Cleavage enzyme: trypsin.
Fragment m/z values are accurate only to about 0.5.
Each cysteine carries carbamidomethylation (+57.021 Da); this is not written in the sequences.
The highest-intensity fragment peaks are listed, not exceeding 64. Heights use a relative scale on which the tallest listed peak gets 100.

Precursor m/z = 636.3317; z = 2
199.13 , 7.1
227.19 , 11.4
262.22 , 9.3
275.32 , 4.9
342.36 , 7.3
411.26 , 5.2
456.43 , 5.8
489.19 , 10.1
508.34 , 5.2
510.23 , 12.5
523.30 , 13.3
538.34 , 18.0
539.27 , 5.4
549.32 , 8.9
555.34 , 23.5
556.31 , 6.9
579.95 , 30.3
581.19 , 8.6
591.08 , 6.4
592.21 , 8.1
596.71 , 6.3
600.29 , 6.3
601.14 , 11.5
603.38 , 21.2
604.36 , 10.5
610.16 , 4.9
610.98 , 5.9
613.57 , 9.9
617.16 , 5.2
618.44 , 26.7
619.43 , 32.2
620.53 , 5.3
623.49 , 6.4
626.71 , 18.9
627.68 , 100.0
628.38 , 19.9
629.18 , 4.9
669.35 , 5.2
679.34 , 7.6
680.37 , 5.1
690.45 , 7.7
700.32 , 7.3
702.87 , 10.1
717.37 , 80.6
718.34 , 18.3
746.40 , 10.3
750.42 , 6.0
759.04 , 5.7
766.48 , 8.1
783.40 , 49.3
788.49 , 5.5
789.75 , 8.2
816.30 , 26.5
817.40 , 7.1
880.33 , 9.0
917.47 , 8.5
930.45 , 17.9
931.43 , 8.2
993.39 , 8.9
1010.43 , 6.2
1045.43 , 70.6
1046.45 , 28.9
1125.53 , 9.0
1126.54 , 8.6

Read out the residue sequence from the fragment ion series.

For the precursor at m/z 636.3317 in charge state 2+, the neutral mass is 1270.649 Da.

The y ladder begins at 19.018 (water plus a proton) and is read from the C-terminus:
y2 262.22: +243.20 = a mass that would fit D + K/Q, or E + N, or G + W, or R + S
y4 489.19: +226.97 = a mass that would fit A + R, or K/Q + V, or L/I + N
y5 603.38: +114.19 = N
y6 717.37: +113.99 = N
y7 816.30: +98.93 = V
y8 930.45: +114.15 = N
y9 1045.43: +114.98 = D
Whole peptide (MH+) minus the last y ion: 226.23 = a mass that would fit E + P, or L/I + L/I

From the N-terminus, the b series, with one proton (1.007) as its origin:
b2 227.19: +226.18 = a mass that would fit E + P, or L/I + L/I
b(n) 555.34: +328.15 = an unresolved gap
b(n) 669.35: +114.01 = N
b(n) 783.40: +114.05 = N
b(n) 1010.43: +227.03 = a mass that would fit A + R, or K/Q + V, or L/I + N
b(n) 1125.53: +115.10 = D
Subtract the last b ion from the whole peptide (MH+, less water): 128.12 = K/Q

That gives (226.18 Da)DNVNN(227.03 Da)D(K/Q); these steps do not settle the rest.

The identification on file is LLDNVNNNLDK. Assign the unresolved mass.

LL accounts for the 226.18 gap (calc. 226.168).
NL accounts for the 227.03 gap (calc. 227.127).
Its calculated mass is 1270.652 Da, and the precursor gives 1270.649.

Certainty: 99%
Fragment assignments:
- 262.22: y2
- 489.19: y4
- 603.38: y5
- 717.37: y6
- 816.30: y7
- 930.45: y8
- 1045.43: y9
- 523.30: y9^2+
- 579.95: y10^2+
- 227.19: b2
- 555.34: b5
- 669.35: b6
- 783.40: b7
- 1010.43: b9
- 1125.53: b10
- 700.32: y6-NH3
- 538.34: b5-NH3
- 880.33: b8-NH3
- 199.13: a2
- 627.68: parent-H2O^2+
- 539.27: b5-NH3 13C
- 556.31: b5 13C
- 604.36: y5 13C
- 718.34: y6 13C
- 817.40: y7 13C
- 931.43: y8 13C
- 1046.45: y9 13C